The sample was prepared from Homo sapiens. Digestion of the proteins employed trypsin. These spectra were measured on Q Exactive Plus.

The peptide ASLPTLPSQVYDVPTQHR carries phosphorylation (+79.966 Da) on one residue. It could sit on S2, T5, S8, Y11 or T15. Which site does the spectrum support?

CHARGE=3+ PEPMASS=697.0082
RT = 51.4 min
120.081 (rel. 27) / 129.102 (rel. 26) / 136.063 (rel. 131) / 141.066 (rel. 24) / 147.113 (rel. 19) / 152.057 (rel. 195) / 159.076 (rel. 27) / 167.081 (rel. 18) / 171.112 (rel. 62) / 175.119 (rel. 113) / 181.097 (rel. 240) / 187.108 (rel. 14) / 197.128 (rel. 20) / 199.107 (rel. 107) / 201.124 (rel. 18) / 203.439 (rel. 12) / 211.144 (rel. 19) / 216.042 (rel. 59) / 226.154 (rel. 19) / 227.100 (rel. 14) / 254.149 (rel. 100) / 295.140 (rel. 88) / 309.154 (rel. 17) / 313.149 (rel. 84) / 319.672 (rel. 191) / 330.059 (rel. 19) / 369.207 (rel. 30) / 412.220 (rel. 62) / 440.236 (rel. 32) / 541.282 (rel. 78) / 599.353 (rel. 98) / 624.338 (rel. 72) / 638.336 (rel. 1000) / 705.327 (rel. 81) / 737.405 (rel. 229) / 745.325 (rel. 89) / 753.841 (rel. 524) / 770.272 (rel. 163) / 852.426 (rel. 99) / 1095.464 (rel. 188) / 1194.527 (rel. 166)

A modification at Y11 accounts for y8 at 1095.464 and y9 at 1194.527, whereas one at S8 does not. Judged by y5++ at 319.672, y5 at 638.336 and y6 at 737.405, the fit is to Y11 and not to T15. For y12++ at 753.841, y8 at 1095.464 and y9 at 1194.527, Y11 gives a match and placement on T5 gives none. Site = Y11; peptide = ASLPTLPSQVY(+79.97)DVPTQHR.

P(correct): 99%
Marked peaks: 175.119: y1, 440.236: y3, 541.282: y4, 638.336: y5, 319.672: y5++, 737.405: y6, 852.426: y7, 1095.464: y8, 1194.527: y9, 753.841: y12++, 159.076: b2, 745.325: y12-NH3++, 141.066: b2-H2O, 254.149: b3-H2O, 171.112: int. PT-CO, 181.097: int. PT-H2O, 197.128: int. VP, 199.107: int. PT, 201.124: int. SL, 211.144: int. LP, 295.140: int. PSQ-H2O, 313.149: int. PSQ, 412.220: int. PSQV, 624.338: int. PTLPSQ, 770.272: int. PSQVY(+79.97)D, 216.042: Imm-Y(ph)